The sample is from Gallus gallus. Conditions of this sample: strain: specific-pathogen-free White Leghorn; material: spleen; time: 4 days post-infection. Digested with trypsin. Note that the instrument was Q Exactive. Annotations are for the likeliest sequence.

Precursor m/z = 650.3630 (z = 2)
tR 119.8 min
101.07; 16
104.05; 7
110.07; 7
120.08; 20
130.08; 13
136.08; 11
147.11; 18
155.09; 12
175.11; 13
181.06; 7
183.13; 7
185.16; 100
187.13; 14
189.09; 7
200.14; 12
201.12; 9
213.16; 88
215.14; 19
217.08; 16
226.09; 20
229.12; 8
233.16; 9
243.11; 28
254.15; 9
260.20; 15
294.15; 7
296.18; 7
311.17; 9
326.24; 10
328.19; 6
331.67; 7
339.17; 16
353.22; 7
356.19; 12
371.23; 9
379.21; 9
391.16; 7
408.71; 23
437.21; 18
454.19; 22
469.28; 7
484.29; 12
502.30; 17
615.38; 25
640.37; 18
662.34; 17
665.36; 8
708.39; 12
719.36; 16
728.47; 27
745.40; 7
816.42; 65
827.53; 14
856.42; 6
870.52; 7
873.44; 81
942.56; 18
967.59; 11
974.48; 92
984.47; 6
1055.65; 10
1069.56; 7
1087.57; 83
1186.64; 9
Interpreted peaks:
185.16	a2
974.48	y9
213.16	b2
1087.57	y10
873.44	y8
816.42	y7
408.71	y7 2+
120.08	F immonium
662.34	y5
719.36	y6
326.24	b3
371.23	internal VLTG
1186.64	y11
379.21	y3
1069.56	y10-H2O
Possible identities:
* IVLTGPGPWGFR | 0.99
Molecular formula: C63H94N16O14
Calculated mass: 1298.7135 Da
Mass error: -1.6 ppm
Intensity explained: 51%
Backbone bonds with an ion: 8 of 11
Protein: PDZ and LIM domain 1 (PDLIM1, A0A8V0ZLR0)
Residues: 6-17
Observed mass: 1298.711 Da
Residues the ladder does not order: P8-W9, G10-R12